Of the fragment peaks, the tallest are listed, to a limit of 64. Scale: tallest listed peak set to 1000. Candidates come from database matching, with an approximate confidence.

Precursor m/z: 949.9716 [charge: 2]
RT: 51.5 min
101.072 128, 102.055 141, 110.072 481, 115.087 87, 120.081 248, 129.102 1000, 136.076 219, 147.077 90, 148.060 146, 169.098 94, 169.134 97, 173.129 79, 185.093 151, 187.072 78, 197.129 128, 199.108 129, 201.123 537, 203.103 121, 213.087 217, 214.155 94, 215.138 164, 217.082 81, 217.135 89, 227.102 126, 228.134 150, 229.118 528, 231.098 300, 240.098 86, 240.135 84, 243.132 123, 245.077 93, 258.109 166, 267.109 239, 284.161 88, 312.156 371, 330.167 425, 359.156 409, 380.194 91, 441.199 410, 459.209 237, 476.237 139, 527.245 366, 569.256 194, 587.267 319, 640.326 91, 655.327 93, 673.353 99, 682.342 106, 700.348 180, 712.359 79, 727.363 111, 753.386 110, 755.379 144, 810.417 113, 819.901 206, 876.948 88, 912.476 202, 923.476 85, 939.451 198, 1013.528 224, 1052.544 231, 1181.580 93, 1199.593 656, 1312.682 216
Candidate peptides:
* DLTEQIGETGKSIHELE | 0.99
Modifications: none
Molecular formula: C80H131N21O32
Explained intensity: 68%
Backbone bonds with an ion: 13 of 16
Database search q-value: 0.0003
Order not shown by the fragments: D1-L2, G7-E8, G10-K11
Annotated peaks:
  148.06 y1
  527.25 y4
  640.33 y5
  727.36 y6
  912.48 y8
  1013.53 y9
  1199.59 y11
  1312.68 y12
  229.12 b2
  330.17 b3
  459.21 b4
  587.27 b5
  700.35 b6
  755.38 b14²⁺
  819.90 b15²⁺
  243.13 y2-H2O
  1181.58 y11-H2O
  712.36 y13-NH3²⁺
  312.16 b3-H2O
  441.20 b4-H2O
  569.26 b5-H2O
  682.34 b6-H2O
  201.12 a2
  187.07 internal GE
  197.13 internal LT-H2O
  203.10 internal TE-CO
  213.09 internal TE-H2O
  215.14 internal LT
  231.10 internal TE
  240.10 internal EQ-H2O
  258.11 internal EQ
  267.11 internal HE
  359.16 internal TEQ
  380.19 internal IHE
  101.07 immonium Q
  102.06 immonium E
  110.07 immonium H

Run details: The sample originates from Siniperca chuatsi. Experimental condition: material: fermented fish (Chouguiyu); treatment: spontaneous fermentation; time: 8 days fermentation; extract: peptide extract (0.01 M HCl, ethanol deproteinised). Protease treatment was omitted before the peptides were measured. The measurements used Q Exactive HF as the mass spectrometer and HCD for fragmentation.